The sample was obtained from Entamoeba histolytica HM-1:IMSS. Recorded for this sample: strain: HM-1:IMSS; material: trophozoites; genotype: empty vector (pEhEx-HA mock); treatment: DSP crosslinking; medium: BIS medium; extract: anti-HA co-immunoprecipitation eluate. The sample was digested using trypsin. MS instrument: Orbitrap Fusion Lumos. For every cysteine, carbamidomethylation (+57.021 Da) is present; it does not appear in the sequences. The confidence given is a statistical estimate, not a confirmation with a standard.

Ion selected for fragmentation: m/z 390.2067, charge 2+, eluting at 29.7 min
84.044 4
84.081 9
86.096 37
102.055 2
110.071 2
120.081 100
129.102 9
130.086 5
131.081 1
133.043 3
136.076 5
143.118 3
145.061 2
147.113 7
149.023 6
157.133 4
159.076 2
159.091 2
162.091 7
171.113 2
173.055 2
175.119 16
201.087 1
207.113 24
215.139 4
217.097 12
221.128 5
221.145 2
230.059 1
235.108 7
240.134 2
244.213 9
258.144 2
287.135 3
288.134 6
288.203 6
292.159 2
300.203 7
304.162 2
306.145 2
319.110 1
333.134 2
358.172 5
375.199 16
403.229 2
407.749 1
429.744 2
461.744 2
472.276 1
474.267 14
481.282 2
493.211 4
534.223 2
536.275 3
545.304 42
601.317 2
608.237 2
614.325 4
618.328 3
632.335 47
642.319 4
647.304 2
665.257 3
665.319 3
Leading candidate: FSAVAER
Assignment confidence: high, 99%
Modified residues: none; Elemental formula: C34H54N10O11; Mass error: +1.9 ppm; Intensity explained: 65%; Backbone bonds with an ion: 6 of 6; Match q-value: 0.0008; Protein: Beta-hexosaminidase subunit beta (HEXB, Q86M34)
Peak annotations:
84.044 4 E-H2O immonium
84.081 9 n/a
86.096 37 n/a
102.055 2 E immonium
110.071 2 n/a
120.081 100 F immonium
129.102 9 n/a
130.086 5 n/a
131.081 1 internal SA-CO
133.043 3 n/a
136.076 5 n/a
143.118 3 internal AV-CO
145.061 2 n/a
147.113 7 n/a
149.023 6 n/a
157.133 4 n/a
159.076 2 internal SA
159.091 2 n/a
162.091 7 n/a
171.113 2 internal AV
173.055 2 n/a
175.119 16 y1+
201.087 1 internal AE
207.113 24 a2+
215.139 4 n/a
217.097 12 b2-H2O+
221.128 5 n/a
221.145 2 n/a
230.059 1 n/a
235.108 7 b2+
240.134 2 internal SAV-H2O
244.213 9 n/a
258.144 2 internal SAV
287.135 3 y2-NH3+
288.134 6 b3-H2O+
288.203 6 n/a
292.159 2 n/a
300.203 7 n/a
304.162 2 y2+
306.145 2 b3+
319.110 1 n/a
333.134 2 n/a
358.172 5 y3-NH3+
375.199 16 y3+
403.229 2 n/a
407.749 1 n/a
429.744 2 n/a
461.744 2 n/a
472.276 1 n/a
474.267 14 y4+
481.282 2 n/a
493.211 4 n/a
534.223 2 n/a
536.275 3 n/a
545.304 42 y5+
601.317 2 n/a
608.237 2 n/a
614.325 4 y6-H2O+
618.328 3 n/a
632.335 47 y6+
642.319 4 n/a
647.304 2 n/a
665.257 3 n/a
665.319 3 n/a